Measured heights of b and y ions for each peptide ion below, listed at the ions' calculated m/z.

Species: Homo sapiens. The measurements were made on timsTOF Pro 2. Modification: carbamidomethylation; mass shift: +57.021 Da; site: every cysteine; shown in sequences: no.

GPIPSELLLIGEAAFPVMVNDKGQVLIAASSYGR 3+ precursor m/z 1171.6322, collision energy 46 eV
711.34 999 y7
824.43 222 y8
920.55 710 b9
1003.03 244 y19^2
1076.56 533 y20^2
1240.63 999 y24^2

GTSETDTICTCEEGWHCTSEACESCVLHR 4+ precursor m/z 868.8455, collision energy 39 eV
312.18 179 y2
375.15 999 b4
476.20 372 b5
524.33 510 y4
530.74 379 y8^2
566.26 441 y9^2
591.23 227 b6
674.29 331 y11^2
684.36 165 y5
692.27 179 b7
724.82 579 y12^2
771.39 179 y6
804.83 152 y13^2
805.36 317 b8
873.36 475 y14^2
900.44 69 y7
966.40 351 y15^2
994.91 282 y16^2
1059.43 427 y17^2
1060.47 83 y8
1066.44 331 b10
1123.95 76 y18^2
1171.44 186 b20^2
1203.97 606 y19^2
1254.49 358 y20^2
1334.51 207 y21^2
1391.05 462 y22^2
1448.63 158 y12

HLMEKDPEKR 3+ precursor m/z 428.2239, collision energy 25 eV
251.15 270 b2
265.16 336 y4^2
303.21 326 y2
322.67 627 y5^2
377.68 403 b6^2
382.19 194 b3
386.72 270 y6^2
426.21 331 b7^2
432.26 530 y3
451.24 331 y7^2
511.23 214 b4
516.76 321 y8^2
529.31 999 y4
644.34 285 y5
754.36 418 b6

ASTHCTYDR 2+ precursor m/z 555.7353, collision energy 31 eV
397.18 288 b4
453.21 525 y3
554.26 243 y4
557.21 218 b5
658.26 256 b6
714.29 999 y5
851.35 314 y6
936.35 179 b8
952.39 295 y7

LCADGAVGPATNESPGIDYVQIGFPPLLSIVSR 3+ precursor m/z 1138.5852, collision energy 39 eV
262.15 818 y2
345.16 590 b3
361.22 575 y3
474.30 333 y4
491.31 999 y9^2
588.24 182 b6
687.31 378 b7
744.33 394 b8
981.61 605 y9
1013.47 802 b11
1079.60 863 y20^2
1128.68 272 y10
1144.12 197 y21^2
1185.70 151 y11
1256.56 151 b13
1343.59 333 b14
1364.22 151 y26^2
1426.84 318 y13

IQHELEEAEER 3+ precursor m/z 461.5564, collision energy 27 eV
304.16 248 y2
379.21 580 b3
433.20 794 y3
504.24 999 y4
508.25 393 b4
621.34 572 b5
633.28 598 y5
750.38 546 b6
762.33 230 y6
875.41 393 y7

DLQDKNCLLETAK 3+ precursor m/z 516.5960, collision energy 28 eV
357.18 999 b3
448.24 837 y4
474.74 891 y8^2
561.32 567 y5
714.34 297 b6
948.48 702 y8
987.46 810 b8
1076.58 999 y9

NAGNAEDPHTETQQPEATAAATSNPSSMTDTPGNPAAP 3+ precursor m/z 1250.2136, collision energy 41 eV
355.20 207 y4
557.23 848 b6
623.31 452 y7
1017.44 999 b20^2
1071.48 490 y11
1204.02 886 b24^2
1342.59 189 y14
1563.66 245 b31^2
1644.72 471 y17
1697.72 207 b34^2

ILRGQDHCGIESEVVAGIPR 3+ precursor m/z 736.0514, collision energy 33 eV
272.17 279 y2
385.26 893 y3
410.72 288 b7^2
440.30 96 b4
442.28 577 y4
490.74 999 b8^2
513.31 451 y5
519.25 797 b9^2
575.79 346 b10^2
612.38 970 y6
640.31 788 b11^2
683.38 538 b6
683.83 442 b12^2
693.86 567 y13^2
711.45 442 y7
748.35 547 b13^2
797.89 538 b14^2
820.44 192 b7
840.49 519 y8
847.42 826 b15^2
882.94 211 b16^2
883.93 259 y16^2
912.44 279 y17^2
927.53 577 y9
967.99 230 b18^2
980.47 240 b8
990.49 538 y18^2
1056.57 327 y10
1150.58 230 b10
1169.65 96 y11
1226.67 432 y12
1386.70 96 y13

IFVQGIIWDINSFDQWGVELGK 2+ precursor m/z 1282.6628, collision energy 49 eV
261.16 628 b2
317.22 474 y3
446.26 999 y4
488.29 113 b4
545.31 608 b5
545.33 443 y5
602.35 103 y6
658.39 381 b6
771.48 216 b7
788.43 113 y7
957.56 309 b8
1031.52 247 y9
1072.58 474 b9
1178.58 103 y10
1185.67 134 b10
1299.71 134 b11
1379.66 103 y12
1386.74 103 b12
1607.77 412 y14